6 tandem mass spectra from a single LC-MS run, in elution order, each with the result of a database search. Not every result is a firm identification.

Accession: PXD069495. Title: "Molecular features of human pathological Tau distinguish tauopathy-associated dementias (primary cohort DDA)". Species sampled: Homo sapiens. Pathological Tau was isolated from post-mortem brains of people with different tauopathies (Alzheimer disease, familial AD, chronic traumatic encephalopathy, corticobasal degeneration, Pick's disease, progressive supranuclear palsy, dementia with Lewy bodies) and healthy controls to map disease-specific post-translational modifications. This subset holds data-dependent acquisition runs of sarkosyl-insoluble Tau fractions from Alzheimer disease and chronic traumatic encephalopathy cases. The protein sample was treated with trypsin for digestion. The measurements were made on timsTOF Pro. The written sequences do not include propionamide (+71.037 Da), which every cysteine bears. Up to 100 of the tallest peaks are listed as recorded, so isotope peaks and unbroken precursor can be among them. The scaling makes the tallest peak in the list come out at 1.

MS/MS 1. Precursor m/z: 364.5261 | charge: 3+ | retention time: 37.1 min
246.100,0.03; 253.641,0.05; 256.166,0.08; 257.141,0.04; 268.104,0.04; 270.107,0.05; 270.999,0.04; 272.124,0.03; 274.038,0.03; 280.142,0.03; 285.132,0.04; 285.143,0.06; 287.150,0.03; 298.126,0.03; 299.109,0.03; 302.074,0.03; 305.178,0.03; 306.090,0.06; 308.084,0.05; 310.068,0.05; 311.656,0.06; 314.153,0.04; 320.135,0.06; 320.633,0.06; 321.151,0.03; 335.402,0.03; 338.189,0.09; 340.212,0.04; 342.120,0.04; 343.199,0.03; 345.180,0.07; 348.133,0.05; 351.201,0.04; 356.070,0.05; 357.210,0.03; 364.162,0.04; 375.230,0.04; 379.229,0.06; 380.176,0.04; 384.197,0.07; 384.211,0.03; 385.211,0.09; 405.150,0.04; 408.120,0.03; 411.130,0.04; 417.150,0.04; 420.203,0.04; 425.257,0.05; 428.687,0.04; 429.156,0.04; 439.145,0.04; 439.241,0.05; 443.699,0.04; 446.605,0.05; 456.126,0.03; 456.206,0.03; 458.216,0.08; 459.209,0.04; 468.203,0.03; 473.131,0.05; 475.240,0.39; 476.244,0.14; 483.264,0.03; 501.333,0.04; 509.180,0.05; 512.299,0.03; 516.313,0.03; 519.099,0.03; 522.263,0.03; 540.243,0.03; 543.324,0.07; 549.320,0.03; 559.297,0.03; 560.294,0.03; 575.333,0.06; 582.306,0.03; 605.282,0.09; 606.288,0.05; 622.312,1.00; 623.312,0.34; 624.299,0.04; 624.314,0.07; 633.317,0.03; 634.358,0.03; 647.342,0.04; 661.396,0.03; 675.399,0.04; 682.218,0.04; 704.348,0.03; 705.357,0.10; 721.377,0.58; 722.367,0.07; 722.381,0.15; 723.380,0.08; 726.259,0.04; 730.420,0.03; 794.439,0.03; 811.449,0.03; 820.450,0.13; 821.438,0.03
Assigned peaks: y2+ (338.189); y3+ (475.240); y4+ (622.312); y4++ (311.656); y5+ (721.377); y6+ (820.450); y7++ (439.241); b3+ (272.124); y2-NH3+ (321.151); y3-NH3+ (458.216); y4-NH3+ (605.282); y5-NH3+ (704.348); int(GVV) (256.166); y3+ M+1 (476.244); y4-NH3+ M+1 (606.288); y4+ M+1 (623.312); y4+ M+2 (624.314); y5+ M+1 (722.381); y5+ M+2 (723.380)
Best hit: VDGVVFHYR
Confidence: very strong, 99%
Theoretical neutral mass: 1090.5560 Da | Precursor mass error: +0.4 ppm

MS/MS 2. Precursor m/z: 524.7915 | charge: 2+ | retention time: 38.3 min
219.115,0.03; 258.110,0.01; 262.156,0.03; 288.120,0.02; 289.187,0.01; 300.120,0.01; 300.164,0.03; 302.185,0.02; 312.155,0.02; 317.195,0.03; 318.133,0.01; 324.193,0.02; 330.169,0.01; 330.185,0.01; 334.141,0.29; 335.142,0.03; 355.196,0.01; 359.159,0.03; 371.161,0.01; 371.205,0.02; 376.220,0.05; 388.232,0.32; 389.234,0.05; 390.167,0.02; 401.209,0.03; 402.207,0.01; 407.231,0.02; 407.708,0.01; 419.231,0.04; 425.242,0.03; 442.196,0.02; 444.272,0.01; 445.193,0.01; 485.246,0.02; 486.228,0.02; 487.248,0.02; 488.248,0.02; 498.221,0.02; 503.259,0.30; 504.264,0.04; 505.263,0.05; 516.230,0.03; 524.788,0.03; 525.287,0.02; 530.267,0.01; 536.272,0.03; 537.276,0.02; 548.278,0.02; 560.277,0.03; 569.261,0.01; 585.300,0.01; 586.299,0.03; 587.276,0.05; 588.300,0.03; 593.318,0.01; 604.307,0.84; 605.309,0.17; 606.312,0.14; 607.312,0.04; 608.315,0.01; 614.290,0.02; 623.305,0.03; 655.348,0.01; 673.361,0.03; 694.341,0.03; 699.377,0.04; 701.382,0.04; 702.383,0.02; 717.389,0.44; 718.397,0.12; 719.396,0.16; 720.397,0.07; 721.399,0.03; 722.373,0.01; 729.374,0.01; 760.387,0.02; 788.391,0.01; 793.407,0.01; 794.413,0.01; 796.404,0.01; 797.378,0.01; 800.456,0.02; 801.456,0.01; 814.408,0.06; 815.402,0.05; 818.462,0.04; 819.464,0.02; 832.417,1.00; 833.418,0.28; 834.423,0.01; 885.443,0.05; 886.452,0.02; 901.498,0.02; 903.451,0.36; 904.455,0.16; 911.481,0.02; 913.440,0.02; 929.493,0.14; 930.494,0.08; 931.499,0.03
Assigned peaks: y3+ (289.187); y4+ (376.220); y5+ (505.263); y7+ (719.396); y8+ (818.462); y9+ (901.498); b3+ (330.185); b6+ (673.361); b7+ (760.387); y5-H2O+ (487.248); y6-H2O+ (588.300); y7-H2O+ (701.382); y8-H2O+ (800.456); b6-H2O+ (655.348); a3+ (302.185); p++ (524.788); p++ M+1 (525.287); y7-H2O+ M+1 (702.383); y7+ M+1 (720.397); y7+ M+2 (721.399); y8-H2O+ M+1 (801.456); y8+ M+1 (819.464)
Best hit: FT[-18.0106]VLTESAAK
Confidence: weak, 40%

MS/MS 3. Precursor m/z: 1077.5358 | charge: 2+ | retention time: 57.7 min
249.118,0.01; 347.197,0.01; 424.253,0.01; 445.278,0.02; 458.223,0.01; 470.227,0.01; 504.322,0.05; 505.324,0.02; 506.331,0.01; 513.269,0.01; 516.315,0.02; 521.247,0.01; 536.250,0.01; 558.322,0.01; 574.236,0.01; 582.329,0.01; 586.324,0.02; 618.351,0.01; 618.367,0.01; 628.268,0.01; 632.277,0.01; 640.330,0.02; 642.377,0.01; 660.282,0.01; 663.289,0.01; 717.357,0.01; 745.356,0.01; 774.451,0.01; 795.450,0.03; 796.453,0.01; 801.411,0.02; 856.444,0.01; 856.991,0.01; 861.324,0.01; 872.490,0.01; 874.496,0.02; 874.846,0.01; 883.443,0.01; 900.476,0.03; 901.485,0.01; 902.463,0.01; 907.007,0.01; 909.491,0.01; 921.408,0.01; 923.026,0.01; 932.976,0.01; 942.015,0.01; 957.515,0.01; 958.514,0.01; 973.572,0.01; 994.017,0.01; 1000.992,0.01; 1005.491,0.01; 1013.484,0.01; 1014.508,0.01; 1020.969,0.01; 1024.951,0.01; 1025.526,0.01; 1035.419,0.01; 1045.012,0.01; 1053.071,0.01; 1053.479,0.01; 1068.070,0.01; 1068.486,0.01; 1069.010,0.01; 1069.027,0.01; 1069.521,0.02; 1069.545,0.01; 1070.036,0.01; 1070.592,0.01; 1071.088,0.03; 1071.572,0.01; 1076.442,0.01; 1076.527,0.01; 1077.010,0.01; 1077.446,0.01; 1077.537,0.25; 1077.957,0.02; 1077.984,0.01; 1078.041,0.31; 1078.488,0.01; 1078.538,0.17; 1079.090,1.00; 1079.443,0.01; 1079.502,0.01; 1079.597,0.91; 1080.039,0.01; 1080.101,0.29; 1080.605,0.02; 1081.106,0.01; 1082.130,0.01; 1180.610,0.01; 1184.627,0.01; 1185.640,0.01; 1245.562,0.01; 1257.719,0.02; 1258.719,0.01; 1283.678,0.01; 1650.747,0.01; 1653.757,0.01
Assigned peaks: y4+ (504.322); y7+ (795.450); y8+ (909.491); y11+ (1180.610); b4+ (458.223); b5+ (632.277); b6+ (745.356); b11+ (1245.562); b15+ (1650.747); b9-H2O+ (1013.484); a6+ (717.357); p-NH3++ (1069.027); p++ (1077.537); y4+ M+1 (505.324); y4+ M+2 (506.331); y7+ M+1 (796.453); p++ M+1 (1078.041); p++ M+2 (1078.538)
Best hit: TLDQCIQTGVDNPGHPFIK
Confidence: moderate, 65%

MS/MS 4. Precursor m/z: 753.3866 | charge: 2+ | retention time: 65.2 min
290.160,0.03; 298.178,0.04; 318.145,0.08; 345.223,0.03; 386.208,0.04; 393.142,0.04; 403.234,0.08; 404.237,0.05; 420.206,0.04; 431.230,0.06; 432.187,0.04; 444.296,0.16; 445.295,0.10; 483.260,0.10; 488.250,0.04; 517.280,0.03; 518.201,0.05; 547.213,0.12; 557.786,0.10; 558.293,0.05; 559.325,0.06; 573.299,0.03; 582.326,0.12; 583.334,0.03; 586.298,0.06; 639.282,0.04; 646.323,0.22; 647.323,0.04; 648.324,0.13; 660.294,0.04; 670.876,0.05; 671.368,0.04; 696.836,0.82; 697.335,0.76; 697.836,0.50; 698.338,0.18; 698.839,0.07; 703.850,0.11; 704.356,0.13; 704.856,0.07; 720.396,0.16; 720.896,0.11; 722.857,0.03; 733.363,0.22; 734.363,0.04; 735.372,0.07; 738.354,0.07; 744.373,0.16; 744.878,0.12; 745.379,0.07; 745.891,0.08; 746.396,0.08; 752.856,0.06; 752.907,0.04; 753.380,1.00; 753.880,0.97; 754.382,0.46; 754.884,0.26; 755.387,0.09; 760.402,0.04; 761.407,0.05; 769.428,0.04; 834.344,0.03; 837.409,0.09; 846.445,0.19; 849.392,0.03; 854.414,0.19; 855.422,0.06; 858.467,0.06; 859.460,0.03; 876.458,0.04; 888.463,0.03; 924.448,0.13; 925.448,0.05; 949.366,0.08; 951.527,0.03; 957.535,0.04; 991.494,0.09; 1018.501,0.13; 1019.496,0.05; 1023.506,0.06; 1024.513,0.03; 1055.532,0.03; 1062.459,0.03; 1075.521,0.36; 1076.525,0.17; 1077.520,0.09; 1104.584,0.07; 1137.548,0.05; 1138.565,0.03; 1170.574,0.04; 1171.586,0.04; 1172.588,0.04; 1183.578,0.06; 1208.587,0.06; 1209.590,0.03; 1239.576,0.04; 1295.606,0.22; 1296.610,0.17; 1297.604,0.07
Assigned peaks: y3+ (345.223); y4+ (444.296); y5+ (559.325); y6+ (733.363); y7+ (846.445); y9+ (1018.501); y10+ (1075.521); y12+ (1295.606); y13++ (696.836); b4+ (431.230); b5+ (488.250); b7+ (660.294); b10+ (1062.459); a4+ (403.234); p-H2O++ (744.373); p++ (753.380); int(PGY) (318.145); int(YGGD) (393.142); int(PGYGG) (432.187); int(PGYGGD) (547.213); a4+ M+1 (404.237); y4+ M+1 (445.295); y13++ M+1 (697.335); y13++ M+2 (697.836); y13++ M+3 (698.338); y6+ M+1 (734.363); p-H2O++ M+1 (744.878); p-H2O++ M+2 (745.379); p++ M+1 (753.880); p++ M+2 (754.382); p++ M+3 (754.884); y9+ M+1 (1019.496); y10+ M+1 (1076.525); y10+ M+2 (1077.520); y12+ M+1 (1296.610); y12+ M+2 (1297.604)
Best hit: LPGYGGDLCDVGLR
Confidence: strong, 90%
Theoretical neutral mass: 1504.7344 Da | Precursor mass error: +16.1 ppm

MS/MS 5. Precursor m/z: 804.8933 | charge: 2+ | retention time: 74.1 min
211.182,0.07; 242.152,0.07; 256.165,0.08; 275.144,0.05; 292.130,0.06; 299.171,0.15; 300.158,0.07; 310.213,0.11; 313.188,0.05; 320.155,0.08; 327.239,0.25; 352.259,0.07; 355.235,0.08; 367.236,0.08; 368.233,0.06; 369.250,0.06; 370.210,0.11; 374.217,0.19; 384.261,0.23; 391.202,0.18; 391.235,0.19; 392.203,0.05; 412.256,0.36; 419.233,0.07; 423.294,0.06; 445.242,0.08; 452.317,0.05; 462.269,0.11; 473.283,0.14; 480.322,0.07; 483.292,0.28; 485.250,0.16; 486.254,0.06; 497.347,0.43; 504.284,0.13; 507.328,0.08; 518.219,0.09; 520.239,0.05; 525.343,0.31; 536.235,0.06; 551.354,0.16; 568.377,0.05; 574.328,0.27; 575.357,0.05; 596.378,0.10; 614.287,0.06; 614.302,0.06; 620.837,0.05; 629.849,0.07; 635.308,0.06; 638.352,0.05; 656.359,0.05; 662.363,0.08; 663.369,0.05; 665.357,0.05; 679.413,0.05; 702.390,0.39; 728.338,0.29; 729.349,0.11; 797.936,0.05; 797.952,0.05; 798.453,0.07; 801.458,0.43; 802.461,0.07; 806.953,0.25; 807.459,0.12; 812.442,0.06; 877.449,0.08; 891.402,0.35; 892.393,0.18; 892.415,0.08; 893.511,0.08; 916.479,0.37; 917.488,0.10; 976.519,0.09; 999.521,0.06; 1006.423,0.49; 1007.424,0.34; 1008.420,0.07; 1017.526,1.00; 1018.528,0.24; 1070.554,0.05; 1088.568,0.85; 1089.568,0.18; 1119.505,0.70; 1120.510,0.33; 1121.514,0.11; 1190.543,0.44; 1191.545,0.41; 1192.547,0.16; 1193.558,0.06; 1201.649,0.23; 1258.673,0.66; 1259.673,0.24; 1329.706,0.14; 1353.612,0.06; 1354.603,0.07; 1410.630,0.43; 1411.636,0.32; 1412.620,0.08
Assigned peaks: y3+ (485.250); y4+ (614.287); y5+ (728.338); y6+ (891.402); y7+ (1006.423); y8+ (1119.505); y9+ (1190.543); y10+ (1353.612); y11+ (1410.630); b3+ (256.165); b4+ (419.233); a4+ (391.235); int(GYA) (292.130); y3+ M+1 (486.254); y7+ M+1 (1007.424); y7+ M+2 (1008.420); y8+ M+1 (1120.510); y8+ M+2 (1121.514); y9+ M+1 (1191.545); y9+ M+2 (1192.547); y9+ M+3 (1193.558); y11+ M+1 (1411.636)
Best hit: VVGYALDYNEYFR
Confidence: very strong, 99%
Theoretical neutral mass: 1607.7620 Da | Precursor mass error: +6.2 ppm

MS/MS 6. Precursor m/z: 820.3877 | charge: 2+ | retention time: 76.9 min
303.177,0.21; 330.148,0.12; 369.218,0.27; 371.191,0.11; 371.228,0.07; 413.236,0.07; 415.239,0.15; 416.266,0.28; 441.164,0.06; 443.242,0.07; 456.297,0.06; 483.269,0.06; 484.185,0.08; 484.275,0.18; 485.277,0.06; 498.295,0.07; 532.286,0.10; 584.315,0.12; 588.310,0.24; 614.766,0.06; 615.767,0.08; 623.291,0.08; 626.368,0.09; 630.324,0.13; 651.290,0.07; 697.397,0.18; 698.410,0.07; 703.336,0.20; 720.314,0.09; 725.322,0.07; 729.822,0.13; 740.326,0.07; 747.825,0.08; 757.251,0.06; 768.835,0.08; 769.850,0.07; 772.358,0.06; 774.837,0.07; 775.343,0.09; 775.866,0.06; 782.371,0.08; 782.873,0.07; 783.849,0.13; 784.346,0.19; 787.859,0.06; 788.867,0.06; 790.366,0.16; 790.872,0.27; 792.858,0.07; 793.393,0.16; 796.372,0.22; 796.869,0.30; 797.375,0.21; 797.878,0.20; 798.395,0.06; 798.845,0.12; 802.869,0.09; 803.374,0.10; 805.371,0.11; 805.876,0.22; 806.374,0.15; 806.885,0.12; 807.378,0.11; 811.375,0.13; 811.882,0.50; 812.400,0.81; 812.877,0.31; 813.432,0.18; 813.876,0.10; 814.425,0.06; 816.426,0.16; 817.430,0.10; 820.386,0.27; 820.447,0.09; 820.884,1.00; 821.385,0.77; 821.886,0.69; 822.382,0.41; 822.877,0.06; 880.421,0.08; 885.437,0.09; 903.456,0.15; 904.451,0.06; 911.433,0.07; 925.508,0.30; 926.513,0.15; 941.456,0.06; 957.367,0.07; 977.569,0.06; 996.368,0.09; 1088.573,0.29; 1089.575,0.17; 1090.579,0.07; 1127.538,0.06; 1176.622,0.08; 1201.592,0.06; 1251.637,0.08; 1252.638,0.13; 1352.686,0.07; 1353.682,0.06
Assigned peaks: none made
Best hit: unidentified